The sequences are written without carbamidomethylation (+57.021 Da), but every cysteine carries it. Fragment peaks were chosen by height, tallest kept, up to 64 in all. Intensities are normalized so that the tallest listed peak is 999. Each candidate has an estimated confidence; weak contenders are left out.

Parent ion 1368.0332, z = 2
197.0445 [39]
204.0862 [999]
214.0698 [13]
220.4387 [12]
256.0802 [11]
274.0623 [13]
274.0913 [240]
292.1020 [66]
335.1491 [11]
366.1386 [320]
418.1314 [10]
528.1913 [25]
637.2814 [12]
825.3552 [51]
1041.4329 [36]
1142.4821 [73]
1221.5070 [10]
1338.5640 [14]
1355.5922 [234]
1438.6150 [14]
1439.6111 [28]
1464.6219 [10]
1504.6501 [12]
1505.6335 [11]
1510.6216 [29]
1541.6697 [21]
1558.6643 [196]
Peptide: NVTSESTCCVAK, glycosylated (about 1378 Da of glycan, composition uncertain), taking the precursor as the M+1 isotope peak (strong, 90%)
Measured neutral mass: 2734.052 Da
Matched peaks: 204.09 [oxonium HexNAc] | 366.14 [oxonium HexHexNAc] | 528.19 [oxonium Hex2HexNAc] | 637.28 [y5] | 825.36 [y7] | 1041.43 [y9] | 1142.48 [y10] | 1355.59 [Y0] | 1558.66 [Y1]

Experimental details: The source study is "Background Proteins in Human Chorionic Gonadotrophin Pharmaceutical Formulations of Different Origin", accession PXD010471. The sample under study is from Homo sapiens. Protein digestion was performed with trypsin. Measured on Q Exactive (HCD).